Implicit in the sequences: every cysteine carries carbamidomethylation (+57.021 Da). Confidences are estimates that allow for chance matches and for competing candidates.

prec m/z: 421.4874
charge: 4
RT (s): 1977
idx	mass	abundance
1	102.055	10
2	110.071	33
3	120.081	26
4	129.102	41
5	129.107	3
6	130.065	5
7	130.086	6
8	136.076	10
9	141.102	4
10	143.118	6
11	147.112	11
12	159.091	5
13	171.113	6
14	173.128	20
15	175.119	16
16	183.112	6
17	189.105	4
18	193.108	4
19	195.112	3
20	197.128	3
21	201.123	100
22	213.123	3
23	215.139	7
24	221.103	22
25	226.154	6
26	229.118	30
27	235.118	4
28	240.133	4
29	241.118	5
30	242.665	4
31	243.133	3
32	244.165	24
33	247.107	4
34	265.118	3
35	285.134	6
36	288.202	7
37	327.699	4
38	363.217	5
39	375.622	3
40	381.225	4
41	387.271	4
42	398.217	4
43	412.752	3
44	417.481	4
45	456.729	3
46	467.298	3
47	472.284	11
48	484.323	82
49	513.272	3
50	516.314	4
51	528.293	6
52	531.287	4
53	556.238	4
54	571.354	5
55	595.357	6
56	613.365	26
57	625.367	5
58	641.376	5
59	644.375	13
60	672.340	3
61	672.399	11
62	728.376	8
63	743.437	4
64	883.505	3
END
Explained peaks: 147.112 [y(1) +K], 244.165 [y(2) +P], 381.225 [y(3) +H], 528.293 [y(4) +F], 641.376 [y(5) +L], 883.505 [y(7) +EI], 672.340 [b(5)], 129.102 [y(1)-H2O], 130.086 [y(1)-NH3], 226.154 [y(2)-H2O], 363.217 [y(3)-H2O], 240.133 [b(2)-H2O], 241.118 [b(2)-NH3], 556.238 [b(4)-NH3], 456.729 [b(7)-NH3^2], 513.272 [b(8)-NH3^2], 398.217 [internal LFH], 102.055 [imm E], 110.071 [imm H], 120.081 [imm F], 159.091 [imm W]
Top hit: KEWEVKEILFHPK, probability 0.99
Modified residues: none
Formula: C81H123N19O20
Calculated monoisotopic mass: 1681.9192 Da
Mass error: +0.8 ppm
Cleavages seen: 7 of 12
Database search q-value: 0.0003
Precursor neutral mass: 1681.920 Da
Residues the ladder does not order: K1-V5, E7-I8

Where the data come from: Enzyme: trypsin. The mass spectrometer was Q Exactive HF-X.